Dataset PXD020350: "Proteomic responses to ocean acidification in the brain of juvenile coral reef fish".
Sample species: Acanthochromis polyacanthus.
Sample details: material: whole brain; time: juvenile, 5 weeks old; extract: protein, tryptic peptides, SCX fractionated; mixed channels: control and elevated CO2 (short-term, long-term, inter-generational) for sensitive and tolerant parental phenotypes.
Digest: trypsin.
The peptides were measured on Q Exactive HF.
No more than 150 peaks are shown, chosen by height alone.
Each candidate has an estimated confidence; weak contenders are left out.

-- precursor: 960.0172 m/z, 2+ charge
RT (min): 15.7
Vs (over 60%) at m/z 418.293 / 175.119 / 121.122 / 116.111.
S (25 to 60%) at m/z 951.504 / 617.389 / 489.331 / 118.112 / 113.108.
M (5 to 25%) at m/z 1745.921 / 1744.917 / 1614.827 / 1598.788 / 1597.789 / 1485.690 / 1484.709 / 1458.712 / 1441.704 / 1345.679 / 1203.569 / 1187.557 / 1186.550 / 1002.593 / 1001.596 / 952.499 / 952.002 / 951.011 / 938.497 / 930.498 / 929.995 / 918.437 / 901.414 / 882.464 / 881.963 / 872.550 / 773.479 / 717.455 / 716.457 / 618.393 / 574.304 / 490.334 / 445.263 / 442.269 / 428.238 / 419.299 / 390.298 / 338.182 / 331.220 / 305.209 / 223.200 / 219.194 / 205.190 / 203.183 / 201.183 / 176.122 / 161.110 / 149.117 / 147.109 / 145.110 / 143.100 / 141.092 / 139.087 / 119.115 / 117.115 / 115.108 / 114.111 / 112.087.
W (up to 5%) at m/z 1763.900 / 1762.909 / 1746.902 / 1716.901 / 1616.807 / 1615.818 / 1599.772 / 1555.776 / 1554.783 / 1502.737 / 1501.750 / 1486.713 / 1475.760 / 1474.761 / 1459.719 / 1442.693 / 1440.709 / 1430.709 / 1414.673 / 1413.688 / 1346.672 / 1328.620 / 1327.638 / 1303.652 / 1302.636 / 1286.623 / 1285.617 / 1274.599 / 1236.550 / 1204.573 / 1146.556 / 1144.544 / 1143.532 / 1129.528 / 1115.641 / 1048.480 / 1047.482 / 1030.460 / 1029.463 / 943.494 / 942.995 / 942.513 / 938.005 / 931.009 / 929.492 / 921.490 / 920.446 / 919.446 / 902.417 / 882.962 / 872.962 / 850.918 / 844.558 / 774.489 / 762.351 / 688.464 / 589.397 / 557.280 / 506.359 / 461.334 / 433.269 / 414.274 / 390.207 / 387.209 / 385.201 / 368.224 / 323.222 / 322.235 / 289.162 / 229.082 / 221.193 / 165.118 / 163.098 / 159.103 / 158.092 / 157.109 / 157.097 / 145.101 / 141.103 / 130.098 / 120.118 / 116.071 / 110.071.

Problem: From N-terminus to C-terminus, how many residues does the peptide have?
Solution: 14 residues long.

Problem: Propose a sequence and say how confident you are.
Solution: (+304.21)-LAQVGVENTEENRR (prob. 0.99)

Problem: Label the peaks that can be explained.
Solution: 175.119 y1; 331.220 y2; 445.263 y3; 574.304 y4; 918.437 y7; 1047.482 y8; 1146.556 y9; 1203.569 y10; 1302.636 y11; 1430.709 y12; 1501.750 y13; 418.293 b1; 489.331 b2; 617.389 b3; 716.457 b4; 773.479 b5; 872.550 b6; 1001.596 b7; 1115.641 b8; 1474.761 b11; 1744.917 b13; 872.962 b13++; 157.109 y1-H2O; 158.092 y1-NH3; 428.238 y3-NH3; 557.280 y4-NH3; 901.414 y7-NH3; 1029.463 y8-H2O; 1030.460 y8-NH3; 1129.528 y9-NH3; 1186.550 y10-NH3; 1285.617 y11-NH3; 1413.688 y12-NH3; 1484.709 y13-NH3; 390.298 a1; 461.334 a2; 589.397 a3; 688.464 a4; 844.558 a6; 951.011 precursor-H2O++; 951.504 precursor-NH3++; 157.097 internal-VG; 112.087 immonium R-NH3; 113.108 reporter ion; 114.111 reporter ion; 115.108 reporter ion; 116.111 reporter ion; 117.115 reporter ion; 118.112 reporter ion; 119.115 reporter ion; 120.118 reporter ion; 121.122 reporter ion; 176.122 y1 M+1; 419.299 b1 M+1; 490.334 b2 M+1; 618.393 b3 M+1; 717.455 b4 M+1; 774.489 b5 M+1; 902.417 y7-NH3 M+1; 919.446 y7 M+1; 920.446 y7 M+2; 952.002 precursor-NH3++ M+1; 952.499 precursor-NH3++ M+2; 1002.593 b7 M+1; 1048.480 y8 M+1; 1187.557 y10-NH3 M+1; 1204.573 y10 M+1; 1286.623 y11-NH3 M+1; 1475.760 b11 M+1; 1745.921 b13 M+1

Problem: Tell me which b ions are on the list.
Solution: b1, b2, b3, b4, b5, b6, b7, b8, b11 and b13.

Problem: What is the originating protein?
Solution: Fructose-bisphosphate aldolase (A0A3Q1EBL1), residues 44 to 57.

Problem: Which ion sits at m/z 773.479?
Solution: That peak, m/z 773.479, is b5: the first 5 residues (LAQVG), charge 1+.